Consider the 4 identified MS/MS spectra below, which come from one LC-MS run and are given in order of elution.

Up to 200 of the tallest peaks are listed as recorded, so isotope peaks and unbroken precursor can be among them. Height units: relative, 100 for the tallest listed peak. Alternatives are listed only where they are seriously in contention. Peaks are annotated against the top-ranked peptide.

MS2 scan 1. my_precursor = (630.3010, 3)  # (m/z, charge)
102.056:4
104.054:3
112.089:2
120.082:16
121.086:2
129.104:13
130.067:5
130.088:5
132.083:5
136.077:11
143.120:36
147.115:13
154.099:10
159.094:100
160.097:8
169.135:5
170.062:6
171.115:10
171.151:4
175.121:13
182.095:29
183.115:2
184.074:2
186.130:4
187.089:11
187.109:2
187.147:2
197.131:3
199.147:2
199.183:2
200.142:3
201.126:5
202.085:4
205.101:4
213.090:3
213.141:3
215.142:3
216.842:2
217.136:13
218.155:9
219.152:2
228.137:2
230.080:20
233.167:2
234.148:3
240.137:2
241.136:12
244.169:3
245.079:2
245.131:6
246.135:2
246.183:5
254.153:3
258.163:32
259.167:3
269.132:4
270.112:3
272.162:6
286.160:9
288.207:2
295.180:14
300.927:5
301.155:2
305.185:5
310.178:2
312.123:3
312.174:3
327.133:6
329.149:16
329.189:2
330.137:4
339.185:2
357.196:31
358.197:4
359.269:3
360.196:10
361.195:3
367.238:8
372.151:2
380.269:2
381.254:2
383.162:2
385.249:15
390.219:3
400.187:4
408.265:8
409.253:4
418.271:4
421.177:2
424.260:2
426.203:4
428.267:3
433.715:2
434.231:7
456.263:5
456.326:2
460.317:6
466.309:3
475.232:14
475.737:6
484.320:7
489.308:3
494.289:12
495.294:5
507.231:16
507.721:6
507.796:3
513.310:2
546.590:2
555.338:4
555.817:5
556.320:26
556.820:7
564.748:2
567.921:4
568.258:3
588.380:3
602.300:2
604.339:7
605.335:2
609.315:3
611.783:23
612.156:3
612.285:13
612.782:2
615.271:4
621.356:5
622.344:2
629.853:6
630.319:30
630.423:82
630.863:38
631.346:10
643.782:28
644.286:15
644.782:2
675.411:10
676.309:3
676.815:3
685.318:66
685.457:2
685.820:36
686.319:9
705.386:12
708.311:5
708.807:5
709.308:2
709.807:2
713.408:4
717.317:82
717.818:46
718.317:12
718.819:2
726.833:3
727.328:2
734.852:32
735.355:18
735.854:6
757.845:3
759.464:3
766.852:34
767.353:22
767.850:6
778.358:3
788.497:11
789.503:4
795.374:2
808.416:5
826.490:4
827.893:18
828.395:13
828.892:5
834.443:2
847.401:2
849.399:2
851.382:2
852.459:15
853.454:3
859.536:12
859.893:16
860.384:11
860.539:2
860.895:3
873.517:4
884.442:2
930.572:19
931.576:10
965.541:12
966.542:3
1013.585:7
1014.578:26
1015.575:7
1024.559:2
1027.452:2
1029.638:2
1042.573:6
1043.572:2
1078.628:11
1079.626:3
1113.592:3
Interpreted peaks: 175.121 [y(1) +R]; 494.289 [y(3) +YR]; 609.315 [y(4) +D]; 433.715 [y(7)++ +AGE]; 507.231 [y(8)++ +M[Oxidation]]; 564.748 [y(9)++ +D]; 615.271 [y(10)++ +T]; 643.782 [y(11)++ +G]; 717.317 [y(12)++ +F]; 766.852 [y(13)++ +V]; 859.893 [y(14)++ +W]; 171.115 [b(2) +GI]; 357.196 [b(3) +W]; 456.263 [b(4) +V]; 778.358 [y(6)-NH3]; 849.399 [y(7)-NH3]; 475.232 [y(8)-CH4SO++]; 611.783 [y(11)-CH4SO++]; 685.318 [y(12)-CH4SO++]; 708.311 [y(12)-H2O++]; 708.807 [y(12)-NH3++]; 734.852 [y(13)-CH4SO++]; 757.845 [y(13)-H2O++]; 827.893 [y(14)-CH4SO++]; 851.382 [y(14)-NH3++]; 339.185 [b(3)-H2O]; 143.120 [a(2)]; 428.267 [a(4)]; 421.177 [internal FGTD]; 102.056 [imm(E)]; 104.054 [imm(M)]; 112.089 [imm(R-NH3)]; 120.082 [imm(F)]; 136.077 [imm(Y)]; 159.094 [imm(W)]; 121.086 [imm(F) M+1]; 160.097 [imm(W) M+1]; 358.197 [b(3) M+1]; 475.737 [y(8)-CH4SO++ M+1]; 495.294 [y(3) M+1]; 612.285 [y(11)-CH4SO++ M+1]; 612.782 [y(11)-CH4SO++ M+2]; 644.286 [y(11)++ M+1]; 644.782 [y(11)++ M+2]; 685.820 [y(12)-CH4SO++ M+1]; 686.319 [y(12)-CH4SO++ M+2]; 709.308 [y(12)-NH3++ M+1]; 709.807 [y(12)-NH3++ M+2]; 717.818 [y(12)++ M+1]; 718.317 [y(12)++ M+2]; 718.819 [y(12)++ M+3]; 735.355 [y(13)-CH4SO++ M+1]; 735.854 [y(13)-CH4SO++ M+2]; 767.353 [y(13)++ M+1]; 767.850 [y(13)++ M+2]; 828.395 [y(14)-CH4SO++ M+1]; 828.892 [y(14)-CH4SO++ M+2]
Plausible peptides: {"GIWVFGTDM[Oxidation]AGEDYRR": "confident, 99%"}
Molecular formula: C83H121N23O26S | Theoretical neutral mass: 1887.8574 Da
Likely interfering peptide: NDVAALSVAIASK (2+, m/z 629.86): 147.115 [y(1)]; 230.080 [b(2)]; 234.148 [y(2)]; 305.185 [y(3)]; 329.149 [b(3)]; 400.187 [b(4)]; 418.271 [y(4)]; 489.308 [y(5)]; 588.380 [y(6)]; 675.411 [y(7)]; 788.497 [y(8)]; 859.536 [y(9)]; 930.572 [y(10)]; 1029.638 [y(11)]

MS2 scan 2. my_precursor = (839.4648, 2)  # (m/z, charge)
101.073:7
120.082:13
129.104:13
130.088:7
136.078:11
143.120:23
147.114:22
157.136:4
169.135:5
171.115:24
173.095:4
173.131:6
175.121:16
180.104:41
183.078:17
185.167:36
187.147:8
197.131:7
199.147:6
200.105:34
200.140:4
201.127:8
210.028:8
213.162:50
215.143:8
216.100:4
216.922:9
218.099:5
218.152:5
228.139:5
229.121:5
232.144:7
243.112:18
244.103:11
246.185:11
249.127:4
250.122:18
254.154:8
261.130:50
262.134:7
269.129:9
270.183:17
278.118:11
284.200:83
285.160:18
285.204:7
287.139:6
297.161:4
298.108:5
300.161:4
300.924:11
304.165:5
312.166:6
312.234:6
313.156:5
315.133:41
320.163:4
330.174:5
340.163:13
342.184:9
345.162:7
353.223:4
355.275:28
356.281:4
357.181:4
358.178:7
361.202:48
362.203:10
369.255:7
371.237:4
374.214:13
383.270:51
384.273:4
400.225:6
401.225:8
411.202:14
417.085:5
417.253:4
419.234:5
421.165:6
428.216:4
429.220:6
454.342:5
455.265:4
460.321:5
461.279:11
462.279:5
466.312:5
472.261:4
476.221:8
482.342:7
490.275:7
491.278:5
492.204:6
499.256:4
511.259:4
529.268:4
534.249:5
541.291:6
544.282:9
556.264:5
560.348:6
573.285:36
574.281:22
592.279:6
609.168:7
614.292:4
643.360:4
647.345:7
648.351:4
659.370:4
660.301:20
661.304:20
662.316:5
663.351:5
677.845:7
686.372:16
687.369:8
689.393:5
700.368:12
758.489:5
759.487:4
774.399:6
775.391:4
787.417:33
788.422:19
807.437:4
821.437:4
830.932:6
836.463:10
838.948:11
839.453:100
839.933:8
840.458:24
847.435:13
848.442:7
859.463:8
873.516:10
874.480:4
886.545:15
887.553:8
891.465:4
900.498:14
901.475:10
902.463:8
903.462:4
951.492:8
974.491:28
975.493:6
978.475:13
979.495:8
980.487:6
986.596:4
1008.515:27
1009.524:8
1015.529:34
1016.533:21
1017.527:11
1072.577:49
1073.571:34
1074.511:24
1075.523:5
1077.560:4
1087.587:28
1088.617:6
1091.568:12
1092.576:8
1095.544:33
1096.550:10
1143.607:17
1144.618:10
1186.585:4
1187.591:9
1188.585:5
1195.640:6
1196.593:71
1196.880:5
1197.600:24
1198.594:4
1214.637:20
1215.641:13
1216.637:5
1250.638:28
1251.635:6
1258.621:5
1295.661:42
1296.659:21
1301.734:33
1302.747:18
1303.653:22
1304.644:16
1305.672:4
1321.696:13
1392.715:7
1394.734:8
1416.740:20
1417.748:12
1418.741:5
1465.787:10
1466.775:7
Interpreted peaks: 147.114 [y(1) +K]; 246.185 [y(2) +V]; 461.279 [y(4) +NT]; 560.348 [y(5) +V]; 689.393 [y(6) +E]; 836.463 [y(7) +F]; 951.492 [y(8) +D]; 1008.515 [y(9) +G]; 1095.544 [y(10) +S]; 1196.593 [y(11) +T]; 1295.661 [y(12) +V]; 1394.734 [y(13) +V]; 1465.787 [y(14) +A]; 213.162 [b(2) +LV]; 284.200 [b(3) +A]; 383.270 [b(4) +V]; 482.342 [b(5) +V]; 129.104 [y(1)-H2O]; 130.088 [y(1)-NH3]; 185.167 [a(2)]; 355.275 [a(4)]; 454.342 [a(5)]; 270.183 [internal VAV]; 369.255 [internal VAVV]; 120.082 [imm(F)]; 285.204 [b(3) M+1]; 356.281 [a(4) M+1]; 384.273 [b(4) M+1]; 462.279 [y(4) M+1]; 1009.524 [y(9) M+1]; 1096.550 [y(10) M+1]; 1197.600 [y(11) M+1]; 1198.594 [y(11) M+2]; 1296.659 [y(12) M+1]
Plausible peptides: {"LVAVVTSGDFEVNTVK": "confident, 99%"}
Molecular formula: C75H124N18O25 | Theoretical neutral mass: 1676.8985 Da | From protein: Proline--tRNA ligase (proS, A0AB35G0Z0) | Protein positions: 289-304

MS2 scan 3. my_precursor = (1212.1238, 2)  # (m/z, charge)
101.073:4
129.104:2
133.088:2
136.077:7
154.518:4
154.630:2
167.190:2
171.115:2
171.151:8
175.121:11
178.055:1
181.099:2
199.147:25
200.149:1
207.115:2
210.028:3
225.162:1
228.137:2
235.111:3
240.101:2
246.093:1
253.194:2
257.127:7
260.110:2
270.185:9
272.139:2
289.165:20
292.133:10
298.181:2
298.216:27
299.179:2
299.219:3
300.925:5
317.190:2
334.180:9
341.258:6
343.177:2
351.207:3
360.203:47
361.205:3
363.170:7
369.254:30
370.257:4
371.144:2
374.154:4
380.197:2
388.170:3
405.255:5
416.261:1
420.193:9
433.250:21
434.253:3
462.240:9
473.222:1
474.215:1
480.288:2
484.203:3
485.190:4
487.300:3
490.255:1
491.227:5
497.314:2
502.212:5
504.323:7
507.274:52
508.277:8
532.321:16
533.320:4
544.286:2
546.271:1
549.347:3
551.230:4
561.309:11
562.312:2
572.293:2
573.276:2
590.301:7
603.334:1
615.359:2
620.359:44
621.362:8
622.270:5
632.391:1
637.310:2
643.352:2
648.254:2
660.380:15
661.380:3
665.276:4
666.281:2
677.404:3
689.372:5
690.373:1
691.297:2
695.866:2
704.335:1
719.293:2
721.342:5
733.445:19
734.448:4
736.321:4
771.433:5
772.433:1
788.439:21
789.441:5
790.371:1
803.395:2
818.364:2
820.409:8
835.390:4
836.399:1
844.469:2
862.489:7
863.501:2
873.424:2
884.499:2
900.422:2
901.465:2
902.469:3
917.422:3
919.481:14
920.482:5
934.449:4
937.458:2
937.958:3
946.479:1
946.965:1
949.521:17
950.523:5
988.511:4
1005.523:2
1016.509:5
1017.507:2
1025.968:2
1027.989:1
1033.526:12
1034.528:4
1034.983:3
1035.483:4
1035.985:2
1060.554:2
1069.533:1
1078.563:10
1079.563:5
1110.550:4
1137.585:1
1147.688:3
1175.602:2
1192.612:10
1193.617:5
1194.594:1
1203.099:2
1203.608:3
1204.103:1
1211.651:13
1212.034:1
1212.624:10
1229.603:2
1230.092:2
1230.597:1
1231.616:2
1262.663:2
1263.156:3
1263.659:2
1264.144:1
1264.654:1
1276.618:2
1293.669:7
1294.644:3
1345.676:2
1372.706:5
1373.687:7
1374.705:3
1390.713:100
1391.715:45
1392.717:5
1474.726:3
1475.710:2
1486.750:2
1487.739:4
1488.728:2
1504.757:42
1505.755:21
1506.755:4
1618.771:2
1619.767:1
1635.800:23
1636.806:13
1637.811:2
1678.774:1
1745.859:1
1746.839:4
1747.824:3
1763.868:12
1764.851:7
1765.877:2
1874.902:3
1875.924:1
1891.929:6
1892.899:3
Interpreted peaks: 175.121 [y(1) +R]; 289.165 [y(2) +N]; 360.203 [y(3) +A]; 507.274 [y(4) +F]; 620.359 [y(5) +L]; 733.445 [y(6) +I]; 862.489 [y(7) +E]; 949.521 [y(8) +S]; 1078.563 [y(9) +E]; 1192.612 [y(10) +N]; 1293.669 [y(11) +T]; 1390.713 [y(12) +P]; 695.866 [y(12)++]; 1504.757 [y(13) +N]; 1635.800 [y(14) +M]; 1763.868 [y(15) +Q]; 1891.929 [y(16) +Q]; 1027.989 [y(17)++ +Y]; 199.147 [b(2) +VV]; 298.216 [b(3) +V]; 369.254 [b(4) +A]; 532.321 [b(5) +Y]; 660.380 [b(6) +Q]; 788.439 [b(7) +Q]; 919.481 [b(8) +M]; 1033.526 [b(9) +N]; 1345.676 [b(12) +PTN]; 1474.726 [b(13) +E]; 272.139 [y(2)-NH3]; 343.177 [y(3)-NH3]; 603.334 [y(5)-NH3]; 1060.554 [y(9)-H2O]; 1372.706 [y(12)-H2O]; 1373.687 [y(12)-NH3]; 1486.750 [y(13)-H2O]; 1487.739 [y(13)-NH3]; 1618.771 [y(14)-NH3]; 1745.859 [y(15)-H2O]; 1746.839 [y(15)-NH3]; 873.424 [y(15)-H2O++]; 1874.902 [y(16)-NH3]; 937.458 [y(16)-H2O++]; 937.958 [y(16)-NH3++]; 643.352 [b(6)-NH3]; 901.465 [b(8)-H2O]; 1016.509 [b(9)-NH3]; 171.151 [a(2)]; 341.258 [a(4)]; 504.323 [a(5)]; 1203.608 [precursor-NH3++]; 171.115 [internal VA]; 207.115 [internal AY-CO]; 235.111 [internal AY]; 246.093 [internal MN]; 257.127 [internal QQ]; 260.110 [internal QM]; 270.185 [internal VVA]; 292.133 [internal YQ]; 334.180 [internal VAY]; 363.170 [internal AYQ]; 374.154 [internal QMN]; 388.170 [internal QQM]; 420.193 [internal YQQ]; 433.250 [internal VVAY]; 462.240 [internal VAYQ]; 491.227 [internal AYQQ]; 502.212 [internal QQMN]; 101.073 [imm(Q)]; 136.077 [imm(Y)]; 200.149 [b(2) M+1]; 299.219 [b(3) M+1]; 361.205 [y(3) M+1]; 370.257 [b(4) M+1]; 434.253 [internal VVAY M+1]; 508.277 [y(4) M+1]; 533.320 [b(5) M+1]; 621.362 [y(5) M+1]; 661.380 [b(6) M+1]; 734.448 [y(6) M+1]; 789.441 [b(7) M+1]; 920.482 [b(8) M+1]; 950.523 [y(8) M+1]; 1017.507 [b(9)-NH3 M+1]; 1034.528 [b(9) M+1]; 1079.563 [y(9) M+1]; 1193.617 [y(10) M+1]; 1204.103 [precursor-NH3++ M+1]; 1391.715 [y(12) M+1]; 1392.717 [y(12) M+2]; 1505.755 [y(13) M+1]; 1506.755 [y(13) M+2]; 1619.767 [y(14)-NH3 M+1]; 1636.806 [y(14) M+1]; 1637.811 [y(14) M+2]
Plausible peptides: {"VVVAYQQMNPTNESEILFANR": "confident, 99%"}
Molecular formula: C106H167N29O34S | Theoretical neutral mass: 2422.1951 Da

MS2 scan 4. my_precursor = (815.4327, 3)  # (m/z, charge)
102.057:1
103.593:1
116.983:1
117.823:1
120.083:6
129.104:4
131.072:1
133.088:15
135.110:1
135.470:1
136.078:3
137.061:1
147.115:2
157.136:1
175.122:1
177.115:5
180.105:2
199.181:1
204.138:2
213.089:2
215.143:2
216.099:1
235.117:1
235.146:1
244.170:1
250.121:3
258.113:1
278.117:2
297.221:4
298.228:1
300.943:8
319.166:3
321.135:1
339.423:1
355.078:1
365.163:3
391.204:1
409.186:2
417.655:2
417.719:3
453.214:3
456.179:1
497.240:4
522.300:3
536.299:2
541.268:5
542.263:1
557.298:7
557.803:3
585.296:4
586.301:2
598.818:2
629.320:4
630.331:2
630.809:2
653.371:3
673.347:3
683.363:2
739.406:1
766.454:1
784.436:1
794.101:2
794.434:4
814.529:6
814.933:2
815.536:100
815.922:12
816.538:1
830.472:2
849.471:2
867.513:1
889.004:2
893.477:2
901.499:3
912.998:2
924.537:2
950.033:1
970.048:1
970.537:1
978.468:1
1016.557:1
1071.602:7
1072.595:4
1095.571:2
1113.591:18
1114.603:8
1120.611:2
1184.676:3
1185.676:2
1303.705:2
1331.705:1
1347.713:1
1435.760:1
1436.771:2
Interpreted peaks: 147.115 [y(1) +K]; 204.138 [y(2) +G]; 319.166 [y(3) +D]; 830.472 [y(8)]; 901.499 [y(9) +A]; 1016.557 [y(10) +D]; 1113.591 [y(11) +P]; 557.298 [y(11)++]; 630.809 [y(12)++ +M[Oxidation]]; 653.371 [b(6)]; 766.454 [b(7) +L]; 867.513 [b(8) +T]; 924.537 [b(9) +G]; 1071.602 [b(10) +F]; 536.299 [b(10)++]; 1184.676 [b(11) +L]; 1331.705 [b(12) +M[Oxidation]]; 129.104 [y(1)-H2O]; 1095.571 [y(11)-H2O]; 598.818 [y(12)-CH4SO++]; 849.471 [b(8)-H2O]; 794.101 [precursor-CH4SO+++]; 456.179 [internal PDAGD]; 120.083 [imm(F)]; 557.803 [y(11)++ M+1]; 794.434 [precursor-CH4SO+++ M+1]; 1114.603 [y(11) M+1]; 1185.676 [b(11) M+1]
Plausible peptides: {"TTLSHLLTGFLM[Oxidation]PDAGDILLDGK": "probable, 90%"}
Molecular formula: C109H178N26O35S | Theoretical neutral mass: 2443.2669 Da | From protein: ABC transporter ATP-binding protein (KII88_08365, A0AB35G127) | Protein positions: 339-361

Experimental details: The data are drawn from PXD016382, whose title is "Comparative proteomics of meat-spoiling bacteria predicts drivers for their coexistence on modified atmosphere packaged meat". Experimental condition: material: bacterial cells; medium: meat simulation medium; time: exponential growth phase. Digestion protease: trypsin. Tandem mass spectra were obtained on Q Exactive HF-X by means of HCD fragmentation.